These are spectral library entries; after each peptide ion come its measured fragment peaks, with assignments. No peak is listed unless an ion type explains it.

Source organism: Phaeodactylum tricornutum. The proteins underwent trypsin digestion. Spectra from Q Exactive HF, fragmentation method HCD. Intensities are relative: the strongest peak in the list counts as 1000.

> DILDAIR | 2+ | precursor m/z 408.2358
157.134:20 [int. AI-CO] / 158.092:25 [y1-NH3] /
175.119:188 [y1] / 185.129:27 [int. AI] /
201.123:1000 [a2] / 229.119:108 [b2] /
271.177:56 [y2-NH3] / 288.203:21 [y2] /
300.156:86 [int. LDA] / 342.213:26 [y3-NH3] /
359.240:288 [y3] / 474.267:232 [y4] /
587.351:446 [y5]
Confidence: 0.98